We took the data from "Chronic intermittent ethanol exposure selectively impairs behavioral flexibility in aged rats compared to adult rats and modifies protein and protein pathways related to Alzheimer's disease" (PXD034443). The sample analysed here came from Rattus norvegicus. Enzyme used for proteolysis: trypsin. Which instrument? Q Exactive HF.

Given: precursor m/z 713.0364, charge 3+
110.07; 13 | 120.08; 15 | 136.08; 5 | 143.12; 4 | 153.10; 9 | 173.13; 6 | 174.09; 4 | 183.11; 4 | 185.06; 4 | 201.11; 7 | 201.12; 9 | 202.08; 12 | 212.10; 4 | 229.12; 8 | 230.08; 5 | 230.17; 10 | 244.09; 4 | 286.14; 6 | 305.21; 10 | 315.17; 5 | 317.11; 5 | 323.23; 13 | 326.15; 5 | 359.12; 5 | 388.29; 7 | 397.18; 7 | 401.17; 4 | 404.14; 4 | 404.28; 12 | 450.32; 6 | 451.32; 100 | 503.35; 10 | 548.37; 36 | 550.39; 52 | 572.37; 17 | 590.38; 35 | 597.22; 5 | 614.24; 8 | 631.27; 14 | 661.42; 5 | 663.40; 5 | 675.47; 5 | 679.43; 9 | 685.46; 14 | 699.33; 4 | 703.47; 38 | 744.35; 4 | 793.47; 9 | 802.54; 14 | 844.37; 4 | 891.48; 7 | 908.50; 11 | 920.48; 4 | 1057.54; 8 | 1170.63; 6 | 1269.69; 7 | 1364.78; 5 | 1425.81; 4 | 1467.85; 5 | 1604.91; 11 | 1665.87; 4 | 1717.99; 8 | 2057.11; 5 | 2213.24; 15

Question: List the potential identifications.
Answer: {"NSDSNLLSLDGLDNEVK(+304.21)": 0.99}

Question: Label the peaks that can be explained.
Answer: y1 (451.32) | y2 (550.39) | y3 (679.43) | y4 (793.47) | y5 (908.50) | b2 (202.08) | b3 (317.11) | b4 (404.14) | b6 (631.27) | b7 (744.35) | y3-H2O (661.42) | y5-NH3 (891.48) | b2-NH3 (185.06) | b6-NH3 (614.24) | a2 (174.09) | int(LDG) (286.14) | int(SNL) (315.17) | int(DNE) (359.12) | int(DGLD) (401.17) | intact tag (305.21)